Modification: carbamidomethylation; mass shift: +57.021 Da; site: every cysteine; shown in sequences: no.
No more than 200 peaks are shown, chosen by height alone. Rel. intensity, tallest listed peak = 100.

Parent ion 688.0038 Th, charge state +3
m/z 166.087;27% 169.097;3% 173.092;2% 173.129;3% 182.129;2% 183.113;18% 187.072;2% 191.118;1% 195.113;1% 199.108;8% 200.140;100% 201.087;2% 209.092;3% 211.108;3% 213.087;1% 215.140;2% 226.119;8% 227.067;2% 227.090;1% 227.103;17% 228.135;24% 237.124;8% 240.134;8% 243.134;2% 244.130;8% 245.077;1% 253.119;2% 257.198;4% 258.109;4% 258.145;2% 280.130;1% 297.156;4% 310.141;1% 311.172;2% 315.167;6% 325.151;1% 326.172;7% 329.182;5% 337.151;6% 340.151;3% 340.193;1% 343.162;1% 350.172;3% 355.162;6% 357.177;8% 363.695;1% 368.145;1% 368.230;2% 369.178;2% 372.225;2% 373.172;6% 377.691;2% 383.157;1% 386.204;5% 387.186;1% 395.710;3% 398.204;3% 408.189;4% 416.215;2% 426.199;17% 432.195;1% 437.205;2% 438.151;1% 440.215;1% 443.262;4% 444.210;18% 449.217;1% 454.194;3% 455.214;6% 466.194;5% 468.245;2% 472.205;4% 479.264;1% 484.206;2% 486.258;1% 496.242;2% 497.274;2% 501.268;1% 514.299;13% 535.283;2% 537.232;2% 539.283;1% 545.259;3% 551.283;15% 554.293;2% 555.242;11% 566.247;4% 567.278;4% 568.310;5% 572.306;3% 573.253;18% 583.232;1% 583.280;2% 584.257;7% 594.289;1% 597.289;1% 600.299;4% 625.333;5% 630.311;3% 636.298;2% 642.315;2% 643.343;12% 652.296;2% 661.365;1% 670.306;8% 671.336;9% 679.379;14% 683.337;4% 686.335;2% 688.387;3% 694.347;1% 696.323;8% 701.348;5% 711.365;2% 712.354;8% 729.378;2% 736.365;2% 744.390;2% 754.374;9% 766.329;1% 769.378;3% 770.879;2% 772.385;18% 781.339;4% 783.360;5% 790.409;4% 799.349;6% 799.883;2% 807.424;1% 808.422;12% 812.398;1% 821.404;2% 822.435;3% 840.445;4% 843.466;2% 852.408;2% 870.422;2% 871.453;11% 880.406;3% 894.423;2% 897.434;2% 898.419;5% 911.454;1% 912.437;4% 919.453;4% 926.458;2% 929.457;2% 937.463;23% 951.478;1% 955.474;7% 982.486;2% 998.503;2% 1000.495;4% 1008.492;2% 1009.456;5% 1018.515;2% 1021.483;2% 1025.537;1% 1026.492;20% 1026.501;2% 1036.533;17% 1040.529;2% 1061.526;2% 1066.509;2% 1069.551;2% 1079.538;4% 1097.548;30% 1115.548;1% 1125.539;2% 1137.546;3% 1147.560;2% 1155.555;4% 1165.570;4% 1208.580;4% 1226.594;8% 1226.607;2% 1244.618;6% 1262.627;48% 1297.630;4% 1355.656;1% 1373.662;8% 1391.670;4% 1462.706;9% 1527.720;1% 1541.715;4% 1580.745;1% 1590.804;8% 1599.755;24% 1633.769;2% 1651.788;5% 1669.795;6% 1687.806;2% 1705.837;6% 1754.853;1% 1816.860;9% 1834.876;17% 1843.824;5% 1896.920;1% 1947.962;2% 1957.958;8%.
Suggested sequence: NIEDKAEPEVEEKKDAAF
Confidence: 99%
Mods: none; Formula: C89H140N22O34; Theoretical neutral mass: 2060.9902 Da; Share of listed intensity explained: 58%; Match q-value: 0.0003; Protein match: Protein LSM14 homolog car-1 (car-1, Q9XW17); Location: 211-228; Observed mass: 2060.990 Da; Residues the ladder does not order: K14-D15
Annotation:
- y1, 166.087
- y2, 237.124
- y5, 551.283
- y6, 679.379
- y6^2, 340.193
- y7, 808.422
- y8, 937.463
- y9, 1036.533
- y10, 1165.570
- y11, 1262.627
- y12, 1391.670
- y13, 1462.706
- y14, 1590.804
- y15, 1705.837
- y16, 1834.876
- y17, 1947.962
- b2, 228.135
- b3, 357.177
- b4, 472.205
- b5, 600.299
- b6, 671.336
- b8, 897.434
- b8^2, 449.217
- b10, 1125.539
- b15, 1754.853
- b17, 1896.920
- y6-H2O, 661.365
- y7-H2O, 790.409
- y7-H2O^2, 395.710
- y8-H2O, 919.453
- y9-H2O, 1018.515
- y10-H2O, 1147.560
- y11-H2O, 1244.618
- y12-H2O, 1373.662
- y15-H2O, 1687.806
- y16-H2O, 1816.860
- b2-NH3, 211.108
- b3-NH3, 340.151
- b4-H2O, 454.194
- b7-NH3, 783.360
- b8-NH3, 880.406
- b8-H2O^2, 440.215
- b9-NH3, 1009.456
- a2, 200.140
- a3, 329.182
- a4, 444.210
- a5, 572.306
- a6, 643.343
- a10, 1097.548
- int. AE-CO, 173.092
- int. DA, 187.072
- int. EP-CO, 199.108
- int. AE, 201.087
- int. EP-H2O, 209.092
- int. IE-CO, 215.140
- int. ED-H2O, 227.067
- int. EP, 227.103
- int. EK-H2O, 240.134
- int. IE, 243.134
- int. DK, 244.130
- int. ED, 245.077
- int. KK, 257.198
- int. DAA, 258.109
- int. EK, 258.145
- int. DKA, 315.167
- int. PEV, 326.172
- int. EDK-H2O, 355.162
- int. EEK-H2O, 369.178
- int. KKD, 372.225
- int. EDK, 373.172
- int. KDAA, 386.204
- int. EEK, 387.186
- int. KKDA, 443.262
- int. EPEV, 455.214
- int. IEDK, 486.258
- int. EKKD, 501.268
- int. PEVEE, 584.257
- int. PEVEEK, 712.354

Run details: Origin (species): Caenorhabditis elegans. Sample details: strain: syp-4::ha(ie29); gfp::cosa-1(meIs8); genotype: HA-tagged SYP-4, GFP-tagged COSA-1; material: meiotic nuclei from germline; time: young adult (48 hours after L1); medium: peptone-enriched nematode growth medium with E. coli OP50; treatment: bait: anti-HA antibody (SYP-4::HA); extract: anti-HA immunoprecipitation, in-gel digestion. The protease here was chymotrypsin.